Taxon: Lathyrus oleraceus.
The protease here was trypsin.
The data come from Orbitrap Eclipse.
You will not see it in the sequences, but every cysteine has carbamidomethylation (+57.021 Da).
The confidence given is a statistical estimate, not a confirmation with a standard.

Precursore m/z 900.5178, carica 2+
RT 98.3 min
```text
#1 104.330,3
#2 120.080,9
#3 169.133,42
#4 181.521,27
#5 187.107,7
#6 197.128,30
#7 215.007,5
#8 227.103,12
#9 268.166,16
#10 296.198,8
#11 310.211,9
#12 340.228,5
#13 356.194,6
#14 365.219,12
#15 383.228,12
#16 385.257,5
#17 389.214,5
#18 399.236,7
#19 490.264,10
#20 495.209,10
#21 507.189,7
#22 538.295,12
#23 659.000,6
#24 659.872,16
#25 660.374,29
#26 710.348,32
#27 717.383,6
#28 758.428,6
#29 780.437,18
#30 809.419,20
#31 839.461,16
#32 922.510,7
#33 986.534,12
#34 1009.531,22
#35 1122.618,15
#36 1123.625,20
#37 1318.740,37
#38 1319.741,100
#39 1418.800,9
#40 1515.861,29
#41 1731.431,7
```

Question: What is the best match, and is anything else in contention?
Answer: {"VSVPVPVISLVGYTNAGK": "99%"}

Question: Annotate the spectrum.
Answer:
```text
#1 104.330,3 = ?
#2 120.080,9 = ?
#3 169.133,42 = ?
#4 181.521,27 = ?
#5 187.107,7 = b2
#6 197.128,30 = ?
#7 215.007,5 = ?
#8 227.103,12 = ?
#9 268.166,16 = b3-H2O
#10 296.198,8 = VPV internal
#11 310.211,9 = PVI internal
#12 340.228,5 = ?
#13 356.194,6 = ?
#14 365.219,12 = b4-H2O
#15 383.228,12 = b4
#16 385.257,5 = ?
#17 389.214,5 = y4
#18 399.236,7 = ?
#19 490.264,10 = y5
#20 495.209,10 = ?
#21 507.189,7 = ?
#22 538.295,12 = ?
#23 659.000,6 = ?
#24 659.872,16 = y13++
#25 660.374,29 = ?
#26 710.348,32 = y7
#27 717.383,6 = ?
#28 758.428,6 = ?
#29 780.437,18 = ?
#30 809.419,20 = y8
#31 839.461,16 = ?
#32 922.510,7 = y9
#33 986.534,12 = ?
#34 1009.531,22 = y10
#35 1122.618,15 = y11
#36 1123.625,20 = y11 13C
#37 1318.740,37 = y13
#38 1319.741,100 = ?
#39 1418.800,9 = ?
#40 1515.861,29 = ?
#41 1731.431,7 = ?
```

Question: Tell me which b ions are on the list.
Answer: b2 and b4.

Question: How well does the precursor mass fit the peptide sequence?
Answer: The theoretical m/z is 900.5169, which gives an error of +1.0 ppm.

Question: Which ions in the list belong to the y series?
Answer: y4, y5, y7, y8, y9, y10, y11 and y13.